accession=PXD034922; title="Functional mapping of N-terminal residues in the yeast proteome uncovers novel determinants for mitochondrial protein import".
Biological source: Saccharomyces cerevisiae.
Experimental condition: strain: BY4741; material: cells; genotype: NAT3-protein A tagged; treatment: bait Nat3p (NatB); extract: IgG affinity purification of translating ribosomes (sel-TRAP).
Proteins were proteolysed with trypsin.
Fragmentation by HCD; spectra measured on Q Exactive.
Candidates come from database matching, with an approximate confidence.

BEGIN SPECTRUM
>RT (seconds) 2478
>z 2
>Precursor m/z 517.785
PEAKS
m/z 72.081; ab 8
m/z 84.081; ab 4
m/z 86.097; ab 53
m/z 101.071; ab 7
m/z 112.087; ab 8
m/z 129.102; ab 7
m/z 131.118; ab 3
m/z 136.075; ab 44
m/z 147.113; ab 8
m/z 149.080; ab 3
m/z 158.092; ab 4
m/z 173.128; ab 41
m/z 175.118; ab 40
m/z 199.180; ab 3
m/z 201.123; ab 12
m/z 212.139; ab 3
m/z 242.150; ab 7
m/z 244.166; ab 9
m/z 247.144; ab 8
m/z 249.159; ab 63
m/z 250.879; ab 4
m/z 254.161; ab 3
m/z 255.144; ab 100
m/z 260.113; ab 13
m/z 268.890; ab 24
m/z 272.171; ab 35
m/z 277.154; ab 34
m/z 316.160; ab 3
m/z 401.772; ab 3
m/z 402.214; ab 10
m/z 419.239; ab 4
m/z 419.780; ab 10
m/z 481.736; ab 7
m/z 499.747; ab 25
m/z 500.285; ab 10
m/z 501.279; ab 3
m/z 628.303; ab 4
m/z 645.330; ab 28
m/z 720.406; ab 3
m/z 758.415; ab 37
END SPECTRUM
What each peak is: 175.118: y1 +R; 645.330: y6; 758.415: y7 +L; 277.154: b2 +YL; 158.092: y1-NH3; 628.303: y6-NH3; 500.285: b4-H2O; 501.279: b4-NH3; 249.159: a2; 242.150: internal LQ; 86.097: immonium L/I; 101.071: immonium Q; 112.087: immonium R-NH3; 136.075: immonium Y
Putative peptide: YLLQGGLDR, 90%
Calculated mass: 1033.5556 Da
Explained intensity: 49%
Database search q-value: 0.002
Protein match: Ribosome biogenesis protein NSA1 (NSA1, P53136)
Protein's organism: Saccharomyces cerevisiae
Stretches of unproven order: Y1-L2, Q4-D8